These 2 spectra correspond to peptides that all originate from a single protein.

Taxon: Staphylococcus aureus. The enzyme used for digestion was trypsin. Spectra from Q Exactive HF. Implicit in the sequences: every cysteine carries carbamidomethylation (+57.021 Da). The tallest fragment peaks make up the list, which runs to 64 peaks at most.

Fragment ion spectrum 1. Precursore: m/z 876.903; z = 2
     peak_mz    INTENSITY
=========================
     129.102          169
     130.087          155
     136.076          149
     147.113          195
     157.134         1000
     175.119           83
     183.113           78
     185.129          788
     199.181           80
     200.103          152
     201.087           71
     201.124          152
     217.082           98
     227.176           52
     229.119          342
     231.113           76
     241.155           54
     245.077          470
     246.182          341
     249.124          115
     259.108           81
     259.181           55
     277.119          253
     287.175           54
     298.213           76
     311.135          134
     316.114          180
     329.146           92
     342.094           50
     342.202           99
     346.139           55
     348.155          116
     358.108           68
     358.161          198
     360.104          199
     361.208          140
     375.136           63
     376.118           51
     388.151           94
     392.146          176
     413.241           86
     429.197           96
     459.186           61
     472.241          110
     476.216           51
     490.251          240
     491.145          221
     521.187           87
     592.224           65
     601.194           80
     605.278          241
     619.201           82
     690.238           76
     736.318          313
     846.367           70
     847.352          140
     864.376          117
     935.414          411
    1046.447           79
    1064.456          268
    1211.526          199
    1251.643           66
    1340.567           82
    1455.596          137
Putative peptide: ALLDEFEAQMDEDVK, 99%
Assigned peaks:
| m/z | ion |
|---|---|
| 129.102 | y1-H2O |
| 130.087 | y1-NH3 |
| 147.113 | y1 |
| 157.134 | a2 |
| 185.129 | b2 |
| 199.181 | int(LL-CO) |
| 200.103 | int(AQ) |
| 201.087 | int(EA) |
| 201.124 | int(LD-CO) |
| 217.082 | int(DE-CO) |
| 227.176 | int(LL) |
| 229.119 | int(LD) |
| 245.077 | int(DE) |
| 246.182 | y2 |
| 249.124 | int(EF-CO) |
| 259.108 | int(EF-H2O) |
| 277.119 | int(EF) |
| 298.213 | b3 |
| 311.135 | int(EAQ-H2O) |
| 329.146 | int(EAQ) |
| 342.094 | int(DED-H2O) |
| 342.202 | int(LLD) |
| 348.155 | int(FEA) |
| 358.108 | int(MDE-H2O) |
| 358.161 | int(LDE) |
| 360.104 | int(DED) |
| 361.208 | y3 |
| 375.136 | int(QMD) |
| 376.118 | int(MDE) |
| 392.146 | int(DEF) |
| 413.241 | b4 |
| 472.241 | y4-H2O |
| 476.216 | int(FEAQ) |
| 490.251 | y4 |
| 491.145 | int(MDED) |
| 521.187 | int(DEFE) |
| 605.278 | y5 |
| 736.318 | y6 |
| 846.367 | y7-H2O |
| 847.352 | y7-NH3 |
| 864.376 | y7 |
| 935.414 | y8 |
| 1046.447 | y9-H2O |
| 1064.456 | y9 |
| 1211.526 | y10 |
| 1340.567 | y11 |
| 1455.596 | y12 |

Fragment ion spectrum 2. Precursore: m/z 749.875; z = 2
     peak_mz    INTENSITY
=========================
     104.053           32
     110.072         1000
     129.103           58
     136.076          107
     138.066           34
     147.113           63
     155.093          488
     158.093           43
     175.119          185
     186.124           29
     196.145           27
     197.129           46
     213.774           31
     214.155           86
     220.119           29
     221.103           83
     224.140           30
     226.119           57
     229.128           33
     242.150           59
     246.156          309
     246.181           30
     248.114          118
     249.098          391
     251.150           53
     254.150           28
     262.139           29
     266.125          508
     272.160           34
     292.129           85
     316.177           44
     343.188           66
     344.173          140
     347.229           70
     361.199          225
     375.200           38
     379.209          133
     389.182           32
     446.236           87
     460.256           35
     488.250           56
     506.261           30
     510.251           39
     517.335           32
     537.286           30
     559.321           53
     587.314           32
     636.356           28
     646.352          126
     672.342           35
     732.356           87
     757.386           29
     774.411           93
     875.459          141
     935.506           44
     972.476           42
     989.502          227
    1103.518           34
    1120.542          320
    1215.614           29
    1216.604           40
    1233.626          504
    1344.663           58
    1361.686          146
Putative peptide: HQLMNTQSIAEAR, 99%
Assigned peaks:
| m/z | ion |
|---|---|
| 104.053 | immonium M |
| 110.072 | immonium H |
| 158.093 | y1-NH3 |
| 175.119 | y1 |
| 214.155 | int(QL-CO) |
| 229.128 | y2-NH3 |
| 242.150 | int(QL) |
| 246.156 | y2 |
| 248.114 | b2-H2O |
| 249.098 | b2-NH3 |
| 254.150 | int(SIA-H2O) |
| 266.125 | b2 |
| 272.160 | int(SIA) |
| 361.199 | b3-H2O |
| 375.200 | y3 |
| 379.209 | b3 |
| 446.236 | y4 |
| 510.251 | b4 |
| 559.321 | y5 |
| 646.352 | y6 |
| 672.342 | y12-H2O++ |
| 757.386 | y7-NH3 |
| 774.411 | y7 |
| 875.459 | y8 |
| 972.476 | y9-NH3 |
| 989.502 | y9 |
| 1103.518 | y10-NH3 |
| 1120.542 | y10 |
| 1215.614 | y11-H2O |
| 1216.604 | y11-NH3 |
| 1233.626 | y11 |
| 1344.663 | y12-NH3 |
| 1361.686 | y12 |

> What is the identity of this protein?
Probable tRNA-dihydrouridine synthase (dus, P67716).

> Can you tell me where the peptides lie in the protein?
HQLMNTQSIAEAR (298-310), ALLDEFEAQMDEDVK (311-325).

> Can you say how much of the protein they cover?
The sequence coverage is 28 of 328 residues, equal to 9%.